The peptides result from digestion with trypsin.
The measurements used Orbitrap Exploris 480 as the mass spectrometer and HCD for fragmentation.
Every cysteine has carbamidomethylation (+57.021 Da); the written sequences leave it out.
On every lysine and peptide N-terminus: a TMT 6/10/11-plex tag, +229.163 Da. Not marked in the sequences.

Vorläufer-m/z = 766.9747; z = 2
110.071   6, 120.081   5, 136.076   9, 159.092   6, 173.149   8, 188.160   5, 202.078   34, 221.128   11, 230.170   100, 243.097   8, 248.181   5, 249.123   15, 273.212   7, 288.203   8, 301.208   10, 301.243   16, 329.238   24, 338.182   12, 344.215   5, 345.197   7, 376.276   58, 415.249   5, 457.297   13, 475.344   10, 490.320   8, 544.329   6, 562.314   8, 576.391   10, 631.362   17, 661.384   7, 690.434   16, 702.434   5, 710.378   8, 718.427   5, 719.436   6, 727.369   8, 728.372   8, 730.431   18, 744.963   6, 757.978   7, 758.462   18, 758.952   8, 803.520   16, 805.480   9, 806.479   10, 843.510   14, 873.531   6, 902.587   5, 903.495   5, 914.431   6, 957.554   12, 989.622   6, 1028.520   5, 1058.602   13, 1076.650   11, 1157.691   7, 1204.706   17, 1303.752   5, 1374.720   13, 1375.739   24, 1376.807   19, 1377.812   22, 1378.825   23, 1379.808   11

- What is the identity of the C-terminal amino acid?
  K (lysine).

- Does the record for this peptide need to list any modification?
  None.

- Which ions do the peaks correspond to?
  cleaved tag (230.17); a1 (301.24); b1 (329.24); y1 (376.28); b2 (457.30); y2 (475.34); b3 (544.33); y3 (576.39); b4 (631.36); y4 (690.43); a5 (702.43); b5 (730.43); p-NH3++ (758.46); y5 (803.52); b6 (843.51); y6 (902.59); b7 (957.55); y7 (989.62); b8 (1058.60); y8 (1076.65); y9 (1204.71)

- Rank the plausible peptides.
  VQSSVLNTVK, 99%

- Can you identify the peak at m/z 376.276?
  m/z 376.276 is due to y1, that is, the last residue (K), charge 1+.

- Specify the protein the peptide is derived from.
  Thioredoxin (EG352_14165, A0AAD0YTS6, Chryseobacterium indologenes), residues 29 to 38; the same sequence is also encoded elsewhere (other genes: 5).